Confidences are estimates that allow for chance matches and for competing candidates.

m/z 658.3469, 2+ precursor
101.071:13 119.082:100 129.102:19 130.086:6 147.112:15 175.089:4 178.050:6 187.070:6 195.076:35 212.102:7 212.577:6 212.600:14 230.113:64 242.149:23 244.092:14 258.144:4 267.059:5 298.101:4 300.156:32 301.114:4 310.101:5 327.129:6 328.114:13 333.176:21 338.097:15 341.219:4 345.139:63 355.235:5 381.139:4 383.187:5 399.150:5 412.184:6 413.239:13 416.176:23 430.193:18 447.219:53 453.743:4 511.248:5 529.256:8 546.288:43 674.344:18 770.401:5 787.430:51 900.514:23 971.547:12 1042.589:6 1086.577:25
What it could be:
* TQDAILQVNDAK: 0.99
Mods: none
Elemental formula: C55H94N16O21
Theoretical neutral mass: 1314.6779 Da
Explained intensity: 73%
From protein: Probable periplasmic serine endoprotease DegP-like (HYPDE_31993, N0B510)
Order taken from the database: T1-Q2, D10-A11
Assignments: b2 230.11 | b3 345.14 | y4 447.22 | y7 787.43 | y5 546.29 | int(DAI) 300.16 | y10 1086.58 | y8 900.51 | b4 416.18 | int(LQ) 242.15 | y3 333.18 | y1-18 129.10 | y4-17 430.19 | y6 674.34 | y1 147.11 | int(QD) 244.09 | imm Q 101.07 | b3-17 328.11 | int(DAIL) 413.24 | y9 971.55 | b5 529.26 | b2-18 212.10 | y1-17 130.09 | int(DA) 187.07 | b3-18 327.13 | b5-18 511.25 | b7 770.40 | b4-17 399.15 | int(ILQ) 355.24 | int(LQV) 341.22 | int(NDA) 301.11

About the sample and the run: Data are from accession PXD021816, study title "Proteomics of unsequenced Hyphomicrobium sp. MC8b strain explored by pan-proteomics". The sample comes from Hyphomicrobium sp. MC8b. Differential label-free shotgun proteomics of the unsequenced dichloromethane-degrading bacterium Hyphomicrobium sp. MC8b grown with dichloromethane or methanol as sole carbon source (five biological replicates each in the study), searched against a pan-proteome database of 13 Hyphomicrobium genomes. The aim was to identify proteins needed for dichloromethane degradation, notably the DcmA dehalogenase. Sample details: strain: MC8b; material: cells; medium: mineral minimal medium; time: exponential phase; genome: PRJEB40967. Digestion of the proteins employed trypsin. Mass spectrometer used: Q Exactive HF.